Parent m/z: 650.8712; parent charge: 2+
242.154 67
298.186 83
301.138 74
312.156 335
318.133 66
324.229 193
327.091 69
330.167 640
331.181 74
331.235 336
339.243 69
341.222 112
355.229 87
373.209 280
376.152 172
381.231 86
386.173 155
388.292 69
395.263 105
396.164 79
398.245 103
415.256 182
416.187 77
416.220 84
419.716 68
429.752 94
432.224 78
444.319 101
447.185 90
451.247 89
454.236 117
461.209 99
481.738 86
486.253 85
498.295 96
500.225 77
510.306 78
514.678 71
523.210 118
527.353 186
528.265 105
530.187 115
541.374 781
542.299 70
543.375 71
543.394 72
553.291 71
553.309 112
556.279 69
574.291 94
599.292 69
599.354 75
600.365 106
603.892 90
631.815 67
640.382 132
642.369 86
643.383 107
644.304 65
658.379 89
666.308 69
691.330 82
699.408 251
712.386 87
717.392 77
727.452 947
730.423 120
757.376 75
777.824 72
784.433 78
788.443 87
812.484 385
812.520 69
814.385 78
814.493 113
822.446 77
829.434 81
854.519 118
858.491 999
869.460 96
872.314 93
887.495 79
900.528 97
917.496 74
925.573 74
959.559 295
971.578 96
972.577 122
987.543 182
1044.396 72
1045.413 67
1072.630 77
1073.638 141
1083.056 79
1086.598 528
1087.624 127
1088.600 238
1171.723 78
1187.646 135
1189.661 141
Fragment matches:
m/z 312.156: b3-H2O
m/z 324.229: internal PII
m/z 330.167: b3
m/z 331.235: y3
m/z 395.263: internal PIIA
m/z 429.752: y7 2+
m/z 444.319: y4
m/z 461.209: internal TDIM
m/z 510.306: internal WPII
m/z 528.265: internal IMWP
m/z 541.374: y5
m/z 556.279: b5-H2O
m/z 574.291: b5
m/z 727.452: y6
m/z 858.491: y7
m/z 971.578: y8
m/z 1086.598: y9
m/z 1187.646: y10
Sequences that fit:
* LTDIMWPIIAK (0.99)
Modifications: none; Formula: C62H101N13O15S; Calculated monoisotopic mass: 1299.7261 Da; Mass error: +1.4 ppm; Bond coverage: 8 of 10; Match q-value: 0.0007; Source protein: Bifunctional coenzyme A synthase (COASY, Q13057); Residues: 440-450; Measured neutral mass: 1299.728 Da

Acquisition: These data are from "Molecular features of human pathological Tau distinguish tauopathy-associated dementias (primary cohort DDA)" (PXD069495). Species sampled: Homo sapiens. Conditions of this sample: material: cerebral cortex; clinical group: Alzheimer disease; extract: sarkosyl-insoluble fraction. Peptides were produced with trypsin as the protease. Which instrument? timsTOF Pro.